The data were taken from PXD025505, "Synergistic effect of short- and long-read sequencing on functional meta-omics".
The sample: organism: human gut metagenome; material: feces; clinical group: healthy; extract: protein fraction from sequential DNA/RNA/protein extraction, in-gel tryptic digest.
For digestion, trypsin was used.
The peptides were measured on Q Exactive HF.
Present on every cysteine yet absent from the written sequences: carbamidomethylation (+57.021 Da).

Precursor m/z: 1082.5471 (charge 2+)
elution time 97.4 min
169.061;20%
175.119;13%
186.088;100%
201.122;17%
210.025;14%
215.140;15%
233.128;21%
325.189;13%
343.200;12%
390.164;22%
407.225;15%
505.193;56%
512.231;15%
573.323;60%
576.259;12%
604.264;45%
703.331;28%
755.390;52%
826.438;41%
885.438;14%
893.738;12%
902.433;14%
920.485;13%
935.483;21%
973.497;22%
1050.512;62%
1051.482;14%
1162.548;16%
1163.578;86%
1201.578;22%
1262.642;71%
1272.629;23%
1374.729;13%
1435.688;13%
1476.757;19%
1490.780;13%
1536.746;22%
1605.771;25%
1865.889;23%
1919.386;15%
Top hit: GQLPYEDVVLDFTNPETVK (very high, 99%)
Theoretical neutral mass: 2163.0736 Da; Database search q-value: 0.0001; Neutral mass: 2163.080 Da
Peak labels: 169.061 (b2-NH3), 186.088 (b2), 201.122 (int. TV), 390.164 (int. PYE), 505.193 (int. PYED), 573.323 (y5), 604.264 (int. PYEDV), 703.331 (int. PYEDVV), 902.433 (b8), 935.483 (y8), 1050.512 (y9), 1163.578 (y10), 1262.642 (y11), 1476.757 (y13), 1605.771 (y14), 1865.889 (y16)